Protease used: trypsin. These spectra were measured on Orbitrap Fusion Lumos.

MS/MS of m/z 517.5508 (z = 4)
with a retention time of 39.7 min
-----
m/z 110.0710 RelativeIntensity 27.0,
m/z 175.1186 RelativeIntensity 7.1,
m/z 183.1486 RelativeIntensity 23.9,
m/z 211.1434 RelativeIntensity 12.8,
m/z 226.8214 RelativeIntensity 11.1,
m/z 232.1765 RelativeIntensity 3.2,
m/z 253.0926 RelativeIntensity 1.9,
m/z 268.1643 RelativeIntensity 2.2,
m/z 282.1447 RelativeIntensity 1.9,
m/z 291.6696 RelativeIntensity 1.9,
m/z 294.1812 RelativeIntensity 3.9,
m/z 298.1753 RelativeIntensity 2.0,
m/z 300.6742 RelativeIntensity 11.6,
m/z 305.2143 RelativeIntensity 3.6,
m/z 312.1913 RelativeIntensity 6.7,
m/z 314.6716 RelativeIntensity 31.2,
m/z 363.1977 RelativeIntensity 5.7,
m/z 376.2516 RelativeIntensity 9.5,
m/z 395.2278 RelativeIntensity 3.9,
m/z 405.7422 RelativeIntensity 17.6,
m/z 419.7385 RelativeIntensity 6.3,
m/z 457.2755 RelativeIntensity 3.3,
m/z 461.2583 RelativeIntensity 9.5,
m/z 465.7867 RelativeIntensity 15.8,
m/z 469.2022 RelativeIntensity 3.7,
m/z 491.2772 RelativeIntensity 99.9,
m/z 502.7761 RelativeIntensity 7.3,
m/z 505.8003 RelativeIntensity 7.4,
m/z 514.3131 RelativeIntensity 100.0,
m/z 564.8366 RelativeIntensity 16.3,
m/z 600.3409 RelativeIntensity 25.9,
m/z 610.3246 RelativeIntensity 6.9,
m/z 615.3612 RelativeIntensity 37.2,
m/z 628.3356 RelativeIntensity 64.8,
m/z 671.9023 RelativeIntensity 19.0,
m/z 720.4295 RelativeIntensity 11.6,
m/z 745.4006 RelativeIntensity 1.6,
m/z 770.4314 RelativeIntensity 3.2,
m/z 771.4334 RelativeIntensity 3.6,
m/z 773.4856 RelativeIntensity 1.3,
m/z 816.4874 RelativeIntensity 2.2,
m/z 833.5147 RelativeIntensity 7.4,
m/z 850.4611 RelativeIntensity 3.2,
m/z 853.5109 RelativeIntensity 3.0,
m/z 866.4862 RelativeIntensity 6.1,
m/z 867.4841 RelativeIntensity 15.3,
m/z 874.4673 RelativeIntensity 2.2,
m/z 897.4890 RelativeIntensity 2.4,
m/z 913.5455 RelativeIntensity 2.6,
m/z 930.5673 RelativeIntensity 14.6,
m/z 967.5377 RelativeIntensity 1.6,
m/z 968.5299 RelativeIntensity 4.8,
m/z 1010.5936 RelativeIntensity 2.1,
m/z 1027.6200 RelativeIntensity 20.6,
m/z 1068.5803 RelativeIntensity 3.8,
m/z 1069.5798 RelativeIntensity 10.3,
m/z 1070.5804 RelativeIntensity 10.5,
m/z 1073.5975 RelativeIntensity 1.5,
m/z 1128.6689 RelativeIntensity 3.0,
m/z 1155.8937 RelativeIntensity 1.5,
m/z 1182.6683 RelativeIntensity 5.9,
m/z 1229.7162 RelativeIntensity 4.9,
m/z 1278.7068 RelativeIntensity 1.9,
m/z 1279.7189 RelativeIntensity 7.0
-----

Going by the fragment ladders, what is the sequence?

The uncharged mass of the precursor at m/z 517.5508 (4+) is 2066.174 Da.

y fragments, read from the C-terminus, starting with one water and one proton (19.018):
y1 175.1186: +156.1008 = R
y(n) 833.5147: +658.3961 = a stretch of undetermined residues
y(n) 930.5673: +97.0526 = P
y(n) 1027.6200: +97.0527 = P
y(n) 1128.6689: +101.0489 = T
y(n) 1229.7162: +101.0473 = T
From: last y ion; to: whole peptide (MH+); difference: 837.47 = a stretch of undetermined residues

b series, N-terminal end first, starting from the mass of a proton (1.007):
b1 376.2516: +375.2443 = A with the terminal +304.21
b2 491.2772: +115.0256 = D
b3 628.3356: +137.0584 = H

The complement of y 1229.7162 lies 210.14 from b 628.3356: maybe L/I + P; order not shown

The steps fix (+304.21)-ADH<210.14>TTPP<658.3961>R, where a mass stands for residues that they leave open.

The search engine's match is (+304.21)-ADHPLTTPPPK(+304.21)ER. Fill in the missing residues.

210.14 = PL (calculated 210.137)
658.3961 = PK(+304.21)E (calculated 658.397)
The whole peptide comes to 2066.177 Da, against 2066.174 measured.

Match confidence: 0.99
Labelled peaks: 110.07 (immonium H), 175.12 (y1), 183.15 (int PL-CO), 211.14 (int PL), 253.09 (int DH), 294.18 (int PLT-H2O), 305.21 (tag ion), 312.19 (int PLT), 314.67 (b3(2+)), 363.20 (b4(2+)), 376.25 (b1), 419.74 (b5(2+)), 457.28 (y5-NH3(2+)), 461.26 (b6-H2O(2+)), 465.79 (y5(2+)), 491.28 (b2), 505.80 (y6-NH3(2+)), 514.31 (y6(2+)), 564.84 (y7(2+)), 600.34 (a3), 610.32 (b3-H2O), 615.36 (y8(2+)), 628.34 (b3), 671.90 (y9(2+)), 720.43 (y10(2+)), 816.49 (y4-NH3), 833.51 (y4), 853.51 (int PPPK(+304.21)E), 913.55 (y5-NH3), 930.57 (y5), 1010.59 (y6-NH3), 1027.62 (y6), 1128.67 (y7), 1229.72 (y8)